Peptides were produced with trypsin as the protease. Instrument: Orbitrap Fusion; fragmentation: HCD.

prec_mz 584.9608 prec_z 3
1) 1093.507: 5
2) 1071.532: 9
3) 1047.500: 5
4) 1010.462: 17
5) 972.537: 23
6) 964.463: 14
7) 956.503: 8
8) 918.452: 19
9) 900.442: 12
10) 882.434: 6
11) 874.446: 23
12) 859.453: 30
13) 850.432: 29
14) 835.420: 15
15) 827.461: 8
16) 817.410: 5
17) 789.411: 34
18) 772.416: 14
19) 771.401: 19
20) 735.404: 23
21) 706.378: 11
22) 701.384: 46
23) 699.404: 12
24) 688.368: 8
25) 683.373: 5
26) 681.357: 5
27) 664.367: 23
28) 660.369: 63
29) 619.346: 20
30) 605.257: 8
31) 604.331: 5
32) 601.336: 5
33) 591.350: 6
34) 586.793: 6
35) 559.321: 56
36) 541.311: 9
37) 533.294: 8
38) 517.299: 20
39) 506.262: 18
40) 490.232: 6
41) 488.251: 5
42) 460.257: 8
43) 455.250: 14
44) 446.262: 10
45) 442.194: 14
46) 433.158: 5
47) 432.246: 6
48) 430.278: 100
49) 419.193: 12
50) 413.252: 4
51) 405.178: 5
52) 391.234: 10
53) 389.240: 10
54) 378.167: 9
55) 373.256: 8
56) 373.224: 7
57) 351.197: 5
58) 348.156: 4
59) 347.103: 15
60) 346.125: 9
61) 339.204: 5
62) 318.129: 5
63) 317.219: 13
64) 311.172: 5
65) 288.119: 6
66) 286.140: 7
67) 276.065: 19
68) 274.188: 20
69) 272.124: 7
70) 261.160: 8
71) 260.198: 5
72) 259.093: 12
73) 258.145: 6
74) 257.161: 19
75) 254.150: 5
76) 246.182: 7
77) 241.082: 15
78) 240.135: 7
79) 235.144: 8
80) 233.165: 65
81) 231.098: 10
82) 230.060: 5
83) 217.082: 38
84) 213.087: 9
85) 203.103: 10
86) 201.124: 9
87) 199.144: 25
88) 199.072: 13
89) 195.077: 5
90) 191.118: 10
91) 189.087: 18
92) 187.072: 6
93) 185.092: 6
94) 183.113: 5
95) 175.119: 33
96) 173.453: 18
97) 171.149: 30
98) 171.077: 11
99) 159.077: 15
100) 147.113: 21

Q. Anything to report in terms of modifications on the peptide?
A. No, none to report.

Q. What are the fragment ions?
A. 175.119 [y1], 274.188 [y2], 373.256 [y3], 430.278 [y4], 559.321 [y5], 660.369 [y6], 789.411 [y7], 918.452 [y8], 1047.500 [y9], 391.234 [b3], 506.262 [b4], 619.346 [b5], 706.378 [b6], 835.420 [b7], 964.463 [b8], 1093.507 [b9], 257.161 [y2-17], 413.252 [y4-17], 541.311 [y5-18], 771.401 [y7-18], 900.442 [y8-18], 373.224 [b3-18], 488.251 [b4-18], 601.336 [b5-18], 688.368 [b6-18], 817.410 [b7-18], 591.350 [a5], 286.140 [internal EGV], 288.119 [internal TEG], 346.125 [internal SEE], 378.167 [internal YVD]

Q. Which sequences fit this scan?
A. KYVDLSEEETEGVVR 99%
Probable co-eluting peptide: VVISAPATGDLK, 2+, precursor 585.84. Ions: 147.113 [y1], 199.144 [b2], 260.198 [y2], 432.246 [y4], 533.294 [y5], 604.331 [y6], 701.384 [y7], 772.416 [y8], 859.453 [y9], 972.537 [y10]